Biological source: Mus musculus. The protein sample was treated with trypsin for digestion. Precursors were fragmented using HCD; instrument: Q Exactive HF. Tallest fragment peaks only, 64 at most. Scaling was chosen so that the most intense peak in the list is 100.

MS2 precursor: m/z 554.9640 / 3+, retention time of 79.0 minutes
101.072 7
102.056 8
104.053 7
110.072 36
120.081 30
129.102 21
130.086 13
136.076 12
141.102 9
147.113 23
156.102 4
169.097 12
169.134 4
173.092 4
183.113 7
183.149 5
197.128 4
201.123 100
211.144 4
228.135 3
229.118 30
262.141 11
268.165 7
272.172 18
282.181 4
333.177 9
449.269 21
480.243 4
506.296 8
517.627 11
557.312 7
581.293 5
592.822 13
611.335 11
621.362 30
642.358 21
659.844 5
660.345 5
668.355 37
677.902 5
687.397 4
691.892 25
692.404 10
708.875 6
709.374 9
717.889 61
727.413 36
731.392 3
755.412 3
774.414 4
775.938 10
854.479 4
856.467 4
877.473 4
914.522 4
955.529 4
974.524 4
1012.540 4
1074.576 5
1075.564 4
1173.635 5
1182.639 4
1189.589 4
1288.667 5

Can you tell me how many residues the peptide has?
15 residues.

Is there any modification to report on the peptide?
The answer is no.

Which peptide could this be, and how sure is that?
1. DIVNGLRSVQTFADK [99%]

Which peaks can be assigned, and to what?
101.07	immonium Q
120.08	immonium F
129.10	y1-H2O
130.09	y1-NH3
147.11	y1
201.12	a2
228.14	internal VQ
229.12	b2
262.14	y2
333.18	y3
480.24	y4
581.29	y5
611.34	y11++
659.84	y12-NH3++
660.35	y12-NH3++ M+1
668.36	y12++
709.37	y13-NH3++
717.89	y13++

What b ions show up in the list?
b2.

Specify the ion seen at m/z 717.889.
What appears at m/z 717.889 is y13++, namely the last 13 residues (VNGLRSVQTFADK), charge 2+.

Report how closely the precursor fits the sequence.
Calculated m/z 554.9652 implies an error of -2.1 ppm.